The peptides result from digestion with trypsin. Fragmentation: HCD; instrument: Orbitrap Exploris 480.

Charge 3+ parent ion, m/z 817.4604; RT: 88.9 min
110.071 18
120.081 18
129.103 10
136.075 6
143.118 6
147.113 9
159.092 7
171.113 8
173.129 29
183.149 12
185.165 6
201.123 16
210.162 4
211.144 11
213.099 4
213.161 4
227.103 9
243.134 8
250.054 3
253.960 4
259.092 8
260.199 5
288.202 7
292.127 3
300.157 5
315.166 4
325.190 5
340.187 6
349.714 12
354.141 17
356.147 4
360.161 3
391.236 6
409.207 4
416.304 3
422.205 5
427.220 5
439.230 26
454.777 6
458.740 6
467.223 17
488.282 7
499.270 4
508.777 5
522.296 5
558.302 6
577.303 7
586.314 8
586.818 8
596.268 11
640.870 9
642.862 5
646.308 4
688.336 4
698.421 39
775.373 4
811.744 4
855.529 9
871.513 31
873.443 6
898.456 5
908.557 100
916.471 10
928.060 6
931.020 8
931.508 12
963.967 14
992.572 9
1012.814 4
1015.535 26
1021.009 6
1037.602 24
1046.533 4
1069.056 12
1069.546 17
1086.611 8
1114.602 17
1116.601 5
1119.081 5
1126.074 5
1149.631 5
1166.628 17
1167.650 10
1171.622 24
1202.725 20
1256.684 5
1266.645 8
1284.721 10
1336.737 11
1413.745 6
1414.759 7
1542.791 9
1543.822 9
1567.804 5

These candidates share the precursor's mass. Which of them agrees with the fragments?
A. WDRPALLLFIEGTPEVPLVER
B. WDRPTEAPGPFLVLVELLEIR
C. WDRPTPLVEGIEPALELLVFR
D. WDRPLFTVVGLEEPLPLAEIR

It's D: WDRPLFTVVGLEEPLPLAEIR.

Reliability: 0.90
Peak labels:
- 908.557: y8
- 698.421: y6
- 173.129: internal TV-CO
- 1015.535: b8
- 1037.602: y9
- 1171.622: b10
- 120.081: imm(F)
- 1114.602: b9
- 1166.628: y10
- 201.123: internal TV
- 349.714: y6 2+
- 183.149: internal PL-CO
- 211.144: internal PL
- 1336.737: y12
- 916.471: b7
- 1284.721: b11
- 1542.791: b13
- 227.103: internal EP
- 1086.611: a9
- 243.134: internal LE
- 586.818: b10 2+ 13C
- 586.314: b10 2+
- 259.092: internal EE
- 171.113: internal GL
- 577.303: b10-H2O 2+
- 488.282: y4
- 1414.759: b12 13C
- 288.202: y2
- 159.092: imm(W)
- 340.187: internal EPL
- 1413.745: b12
- 143.118: internal GL-CO
- 458.740: b7 2+
- 454.777: y8 2+
- 642.862: b11 2+
- 300.157: internal GLE
- 898.456: b7-H2O
- 1149.631: y10-NH3
- 499.270: b8-H2O 2+
- 356.147: internal EEP